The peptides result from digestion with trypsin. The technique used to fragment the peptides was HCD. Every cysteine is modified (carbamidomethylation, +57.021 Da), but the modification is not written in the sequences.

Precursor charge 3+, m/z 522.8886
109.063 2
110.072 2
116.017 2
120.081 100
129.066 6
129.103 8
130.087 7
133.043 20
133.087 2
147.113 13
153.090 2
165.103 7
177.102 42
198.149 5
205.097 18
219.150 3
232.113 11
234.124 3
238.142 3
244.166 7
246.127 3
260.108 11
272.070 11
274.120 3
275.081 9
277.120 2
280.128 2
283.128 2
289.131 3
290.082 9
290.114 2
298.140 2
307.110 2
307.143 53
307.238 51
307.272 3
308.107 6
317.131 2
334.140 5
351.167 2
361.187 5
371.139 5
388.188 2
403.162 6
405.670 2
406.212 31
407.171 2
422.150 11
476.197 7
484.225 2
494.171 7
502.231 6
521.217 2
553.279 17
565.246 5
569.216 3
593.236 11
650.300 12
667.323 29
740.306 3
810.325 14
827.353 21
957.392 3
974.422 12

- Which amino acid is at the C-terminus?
  Lysine (K).

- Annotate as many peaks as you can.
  {"147.113": "y1 +K", "307.143": "y2 +C", "406.212": "y3 +V", "553.279": "y4 +F", "667.323": "y5 +N", "827.353": "y6 +C", "974.422": "y7 +F", "205.097": "b2 +GF", "334.140": "b3 +E", "494.171": "b4 +C", "593.236": "b5 +V", "740.306": "b6 +F", "129.103": "y1-H2O", "130.087": "y1-NH3", "289.131": "y2-H2O", "290.114": "y2-NH3", "650.300": "y5-NH3", "810.325": "y6-NH3", "405.670": "y6-NH3(2+)", "957.392": "y7-NH3", "177.102": "a2", "565.246": "a5", "232.113": "internal-CV-CO", "260.108": "internal-CV", "272.070": "internal-EC-H2O", "275.081": "internal-CN", "277.120": "internal-FE", "290.082": "internal-EC", "308.107": "internal-FC", "361.187": "internal-NFV", "422.150": "internal-FCN", "521.217": "internal-VFCN", "569.216": "internal-FCNF", "120.081": "F immonium", "133.043": "C(cam) immonium"}

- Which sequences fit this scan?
  GFECVFCNFVCK
Confidence: 0.99
Alternative assignments: none close

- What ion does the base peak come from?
  Ion: F immonium. m/z: 120.081. Corresponds to the immonium ion of phenylalanine.

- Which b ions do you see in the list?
  b2, b3, b4, b5 and b6.